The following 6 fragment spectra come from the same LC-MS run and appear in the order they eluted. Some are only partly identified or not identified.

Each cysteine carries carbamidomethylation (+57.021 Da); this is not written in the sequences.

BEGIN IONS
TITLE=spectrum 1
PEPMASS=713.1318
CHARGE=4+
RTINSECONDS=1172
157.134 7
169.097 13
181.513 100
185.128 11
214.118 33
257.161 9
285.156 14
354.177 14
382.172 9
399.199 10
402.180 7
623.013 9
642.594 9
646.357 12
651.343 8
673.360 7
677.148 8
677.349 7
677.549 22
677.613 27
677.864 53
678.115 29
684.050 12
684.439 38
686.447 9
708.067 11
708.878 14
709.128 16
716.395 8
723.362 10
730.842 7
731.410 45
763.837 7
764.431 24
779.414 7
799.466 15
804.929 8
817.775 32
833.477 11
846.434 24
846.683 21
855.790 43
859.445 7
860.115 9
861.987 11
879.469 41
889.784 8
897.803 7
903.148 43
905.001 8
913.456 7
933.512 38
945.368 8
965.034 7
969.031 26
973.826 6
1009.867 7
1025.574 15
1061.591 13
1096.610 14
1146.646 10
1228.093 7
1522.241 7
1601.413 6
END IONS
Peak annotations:
- y6, 684.439
- y7 +D, 799.466
- y17^2, 905.001
- y18^2 +G, 933.512
- y19^2 +A, 969.031
- y19^3, 646.357
- y20^2 +L, 1025.574
- y20^3, 684.050
- y22^2 +AA, 1096.610
- y22^3, 731.410
- y23^3 +V, 764.431
- y24^3 +C, 817.775
- y25^3 +N, 855.790
- y26^3 +A, 879.469
- y27^3 +A, 903.148
- y27^4, 677.613
- b3 +AAA, 214.118
- b4 +A, 285.156
- b5 +N, 399.199
- b10, 913.456
- b5-17, 382.172
- a4, 257.161
- parent-17^4, 708.878
- int(AL-28), 157.134
- int(AL), 185.128
- int(CVAA), 402.180
- y27^4 13C, 677.864
- y27^4 13C2, 678.115
- parent-17^4 13C, 709.128
Top hit: AAAANCVAALAGSGPGRDAIQKDPLIVSR, fairly high, 90%
Modifications: only the fixed ones
Bond coverage: 12 of 28
Protein: Uncharacterized protein (CHLRE_16g683100v5, A0A2K3CUX6)
Residues: 247-275
Protein's organism: Chlamydomonas reinhardtii
Order not fixed by the main ion series: S13-K22, P24-R29

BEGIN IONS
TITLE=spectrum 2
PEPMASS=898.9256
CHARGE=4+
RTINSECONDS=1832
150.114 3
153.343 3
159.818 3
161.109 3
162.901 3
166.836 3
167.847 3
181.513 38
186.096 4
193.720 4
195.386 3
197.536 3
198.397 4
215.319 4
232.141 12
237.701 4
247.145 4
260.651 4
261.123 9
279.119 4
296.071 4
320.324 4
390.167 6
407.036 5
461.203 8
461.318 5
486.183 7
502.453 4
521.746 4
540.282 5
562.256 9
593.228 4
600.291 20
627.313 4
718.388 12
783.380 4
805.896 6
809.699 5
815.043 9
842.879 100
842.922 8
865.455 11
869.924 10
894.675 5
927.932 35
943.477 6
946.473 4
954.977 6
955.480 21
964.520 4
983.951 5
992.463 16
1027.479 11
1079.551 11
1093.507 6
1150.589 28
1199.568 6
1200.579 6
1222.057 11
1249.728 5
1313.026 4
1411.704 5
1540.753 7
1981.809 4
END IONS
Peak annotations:
- y2 +GR, 232.141
- y11, 1199.568
- y11^2, 600.291
- y16^2, 842.879
- y16^3, 562.256
- y18^2 +GL, 927.932
- y20^2 +AQ, 1027.479
- y23^2 +PYE, 1222.057
- y23^3, 815.043
- b6, 718.388
- b7 +F, 865.455
- b8 +V, 964.520
- b9 +D, 1079.551
- b9^2, 540.282
- b10 +A, 1150.589
- b14^2, 805.896
- b15^2 +Q, 869.924
- b17^2 +GL, 954.977
- parent-17^4, 894.675
- int(FV), 247.145
- int(PY), 261.123
- int(PYE), 390.167
- int(APYE), 461.203
- int(PGSED), 486.183
- y11 13C, 1200.579
Top hit: SRVEFVFVDAPYEAQGLPGSEDPEEVQGGRDGR, fairly high, 90%
Modifications: none
Bond coverage: 11 of 32
Protein: Serine hydrolase domain-containing protein (CHLRE_03g201439v5, A0A2K3DZP1)
Residues: 98-130
Protein's organism: Chlamydomonas reinhardtii
Order not fixed by the main ion series: S1-V6, P11-E13, G16-L17, P18-D22, P23-D31, G32-R33

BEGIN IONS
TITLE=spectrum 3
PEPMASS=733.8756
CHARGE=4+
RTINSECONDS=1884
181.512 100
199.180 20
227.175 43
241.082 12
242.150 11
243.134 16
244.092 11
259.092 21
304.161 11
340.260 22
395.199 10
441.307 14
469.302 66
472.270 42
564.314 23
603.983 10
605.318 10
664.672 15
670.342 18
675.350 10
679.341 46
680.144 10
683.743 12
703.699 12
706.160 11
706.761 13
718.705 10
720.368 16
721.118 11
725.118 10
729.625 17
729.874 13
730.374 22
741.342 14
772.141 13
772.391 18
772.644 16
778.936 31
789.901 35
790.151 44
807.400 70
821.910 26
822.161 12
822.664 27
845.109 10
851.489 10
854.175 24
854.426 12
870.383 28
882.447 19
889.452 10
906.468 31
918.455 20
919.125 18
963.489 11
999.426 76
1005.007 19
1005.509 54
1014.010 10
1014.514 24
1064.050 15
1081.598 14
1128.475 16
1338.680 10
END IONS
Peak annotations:
- y2 +ER, 304.161
- y4 +FL, 564.314
- y5 +D, 679.341
- y6 +Q, 807.400
- y7 +V, 906.468
- b18^2, 963.489
- b19^2 +T, 1014.010
- y6-18^2, 395.199
- b19-18^2, 1005.007
- b19-17^2, 1005.509
- parent-17^4, 729.625
- parent-17^4 13C, 729.874
- b19^2 13C, 1014.514
Top hit: [Acetyl]-ASPEEATAVRKPQVYANATVQDFLER, low, 60%

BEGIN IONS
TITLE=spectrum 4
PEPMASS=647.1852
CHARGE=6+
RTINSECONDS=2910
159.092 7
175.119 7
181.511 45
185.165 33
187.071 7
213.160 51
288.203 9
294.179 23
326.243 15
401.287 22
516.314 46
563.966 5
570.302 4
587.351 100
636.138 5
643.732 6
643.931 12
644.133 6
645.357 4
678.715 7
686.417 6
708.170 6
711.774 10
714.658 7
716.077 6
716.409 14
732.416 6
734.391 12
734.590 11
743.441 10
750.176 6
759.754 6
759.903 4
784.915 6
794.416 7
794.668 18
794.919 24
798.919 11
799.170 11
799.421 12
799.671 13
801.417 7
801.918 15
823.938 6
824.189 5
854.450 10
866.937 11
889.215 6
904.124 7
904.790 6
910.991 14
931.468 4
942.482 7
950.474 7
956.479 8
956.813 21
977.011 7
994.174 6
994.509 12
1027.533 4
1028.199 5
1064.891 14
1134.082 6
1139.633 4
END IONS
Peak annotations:
- y1 +R, 175.119
- y2 +L, 288.203
- y3 +L, 401.287
- y4 +D, 516.314
- y5 +A, 587.351
- y5^2, 294.179
- y6 +V, 686.417
- y7 +G, 743.441
- y14^2, 801.417
- y15^2 +M, 866.937
- b2 +VL, 213.160
- b3 +L, 326.243
- b19^3, 716.077
- b20^3 +M, 759.754
- b28^3, 1064.891
- a2, 185.165
- int(GE), 187.071
- immonium W, 159.092
Top hit: VLLPLLNHDIDHRGPLTQIMWQKGEETGVADLLR, fairly high, 90%
Modifications: none
Bond coverage: 11 of 33
Protein: Metallo-beta-lactamase domain-containing protein (CHLRE_10g442950v5, A8II58)
Residues: 287-320
Protein's organism: Chlamydomonas reinhardtii
Order not fixed by the main ion series: V1-L2, P4-I19, W21-T27

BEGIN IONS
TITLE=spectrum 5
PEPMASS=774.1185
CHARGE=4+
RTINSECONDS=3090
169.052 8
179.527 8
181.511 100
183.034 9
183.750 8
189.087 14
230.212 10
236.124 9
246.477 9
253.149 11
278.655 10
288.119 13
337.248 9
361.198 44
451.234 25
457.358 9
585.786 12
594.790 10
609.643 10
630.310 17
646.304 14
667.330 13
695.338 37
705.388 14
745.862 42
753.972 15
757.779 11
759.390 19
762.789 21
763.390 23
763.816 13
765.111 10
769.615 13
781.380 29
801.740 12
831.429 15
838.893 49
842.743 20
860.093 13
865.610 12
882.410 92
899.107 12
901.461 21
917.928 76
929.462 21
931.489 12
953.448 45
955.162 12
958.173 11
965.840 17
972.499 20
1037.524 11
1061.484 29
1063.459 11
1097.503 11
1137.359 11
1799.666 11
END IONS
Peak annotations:
- y2 +WR, 361.198
- y9, 1063.459
- y12^2 +GLR, 695.338
- y13^2 +T, 745.862
- y14^2 +A, 781.380
- y15^2 +D, 838.893
- y16^2 +S, 882.410
- y17^2 +A, 917.928
- y18^2 +A, 953.448
- y20^2 +SE, 1061.484
- b2 +ST, 189.087
- b6, 646.304
- b7 +L, 759.390
- b9 +AA, 901.461
- b10 +A, 972.499
- parent-18^4, 769.615
- int(ASE), 288.119
Top hit: STQSELLAAASEAASDATGLRPSGMQSDWR, fairly high, 90%
Modifications: none
Bond coverage: 14 of 29
Protein: Uncharacterized protein (CHLRE_12g489250v5, A0A2K3D268)
Residues: 328-357
Protein's organism: Chlamydomonas reinhardtii
Order not fixed by the main ion series: S1-T2, Q3-L6, S11-E12, G19-R21, P22-D28, W29-R30

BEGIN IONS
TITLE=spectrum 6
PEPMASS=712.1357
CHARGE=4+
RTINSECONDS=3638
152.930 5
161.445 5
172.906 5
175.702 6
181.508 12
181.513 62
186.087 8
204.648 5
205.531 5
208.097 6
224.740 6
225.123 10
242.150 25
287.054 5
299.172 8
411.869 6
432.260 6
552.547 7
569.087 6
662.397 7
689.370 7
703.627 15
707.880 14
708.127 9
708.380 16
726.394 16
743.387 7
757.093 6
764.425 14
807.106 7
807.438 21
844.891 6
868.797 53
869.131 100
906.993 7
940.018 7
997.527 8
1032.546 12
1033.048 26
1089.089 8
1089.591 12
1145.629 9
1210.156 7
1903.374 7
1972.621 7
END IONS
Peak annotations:
- y5, 662.397
- y17^2, 1032.546
- y18^2 +L, 1089.089
- y18^3, 726.394
- y19^2 +L, 1145.629
- y20^2 +E, 1210.156
- y20^3, 807.106
- y22^3 +GQ, 868.797
- b2 +LQ, 242.150
- b3 +G, 299.172
- b2-17, 225.123
- b7-18, 764.425
- parent-17^4, 707.880
- parent-17^4 13C, 708.127
- parent-17^4 13C2, 708.380
- y22^3 13C, 869.131
- y17^2 13C, 1033.048
- y18^2 13C, 1089.591
Top hit: LQGQELLADLFRDEKVQEAFQVLR, fairly high, 90%
Modifications: none
Bond coverage: 7 of 23
Protein: Cilia- and flagella-associated protein 300 (CFAP300, A8IYS6)
Residues: 47-70
Protein's organism: Chlamydomonas reinhardtii
Order not fixed by the main ion series: L1-Q2, A8-A19, F20-R24

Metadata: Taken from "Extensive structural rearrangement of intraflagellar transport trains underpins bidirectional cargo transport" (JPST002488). This one is from Chlamydomonas reinhardtii. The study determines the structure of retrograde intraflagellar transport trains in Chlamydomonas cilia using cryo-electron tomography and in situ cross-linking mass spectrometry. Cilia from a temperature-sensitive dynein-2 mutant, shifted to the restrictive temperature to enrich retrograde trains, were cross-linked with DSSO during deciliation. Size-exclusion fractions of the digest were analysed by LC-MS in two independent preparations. Sample conditions: strain: CC-4422 (dhc1b-3, mt+); genotype: dhc1b-3 temperature-sensitive dynein-2 heavy chain mutant; material: cilia; treatment: 34 °C for 10 hours, in situ DSSO cross-linking; medium: Tris-acetate-phosphate (TAP); extract: DSSO cross-linked peptides, size exclusion chromatography fraction; fraction: SEC A4. Digestion was done with trypsin. For these measurements the instrument was Orbitrap Eclipse.